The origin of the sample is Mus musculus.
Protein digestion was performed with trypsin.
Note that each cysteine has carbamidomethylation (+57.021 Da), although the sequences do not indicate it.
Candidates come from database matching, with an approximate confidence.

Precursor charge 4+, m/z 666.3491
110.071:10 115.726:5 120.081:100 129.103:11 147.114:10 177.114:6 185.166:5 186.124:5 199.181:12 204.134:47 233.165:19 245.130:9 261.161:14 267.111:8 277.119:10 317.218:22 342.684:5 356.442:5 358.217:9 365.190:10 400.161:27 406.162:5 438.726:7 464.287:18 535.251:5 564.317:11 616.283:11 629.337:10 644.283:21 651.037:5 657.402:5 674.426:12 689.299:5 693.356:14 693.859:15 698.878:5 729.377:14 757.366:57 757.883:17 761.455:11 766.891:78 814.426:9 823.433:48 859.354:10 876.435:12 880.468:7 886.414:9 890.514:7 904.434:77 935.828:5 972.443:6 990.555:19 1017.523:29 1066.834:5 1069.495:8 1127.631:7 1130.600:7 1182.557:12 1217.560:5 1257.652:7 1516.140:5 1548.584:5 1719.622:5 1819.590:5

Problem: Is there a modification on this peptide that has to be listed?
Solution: No.

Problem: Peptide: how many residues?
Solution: The peptide has 22 residues.

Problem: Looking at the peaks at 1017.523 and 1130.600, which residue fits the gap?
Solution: A gap of 113.077 fits leucine or isoleucine (L/I), residue mass 113.084.

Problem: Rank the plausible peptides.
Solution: FDHPFLFIIFEEHTQSPIFLGK
Chance of being right: 99%
Could also be: -

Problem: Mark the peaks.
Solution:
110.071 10 imm. H
115.726 5 n/a
120.081 100 imm. F
129.103 11 y1-H2O
147.114 10 y1
177.114 6 n/a
185.166 5 n/a
186.124 5 y2-H2O
199.181 12 n/a
204.134 47 y2
233.165 19 int. FL-CO
245.130 9 int. PF
261.161 14 int. FL
267.111 8 int. EH
277.119 10 int. FE
317.218 22 y3
342.684 5 n/a
356.442 5 n/a
358.217 9 n/a
365.190 10 n/a
400.161 27 b3
406.162 5 int. FEE
438.726 7 n/a
464.287 18 y4
535.251 5 n/a
564.317 11 y10^2+
616.283 11 n/a
629.337 10 n/a
644.283 21 b5
651.037 5 n/a
657.402 5 y6-NH3
674.426 12 y6
689.299 5 n/a
693.356 14 y12^2+
693.859 15 y12^2+ M+1
698.878 5 n/a
729.377 14 a6
757.366 57 b6
757.883 17 y13-H2O^2+
761.455 11 y7
766.891 78 y13^2+
814.426 9 y14-H2O^2+
823.433 48 y14^2+
859.354 10 n/a
876.435 12 a7
880.468 7 n/a
886.414 9 n/a
890.514 7 n/a
904.434 77 b7
935.828 5 n/a
972.443 6 n/a
990.555 19 y9
1017.523 29 b8
1066.834 5 n/a
1069.495 8 n/a
1127.631 7 y10
1130.600 7 b9
1182.557 12 n/a
1217.560 5 n/a
1257.652 7 n/a
1516.140 5 n/a
1548.584 5 n/a
1719.622 5 n/a
1819.590 5 n/a

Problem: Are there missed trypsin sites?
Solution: It has none.

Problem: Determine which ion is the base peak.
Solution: The ion at m/z 120.081 is imm. F, corresponding to the immonium ion of phenylalanine.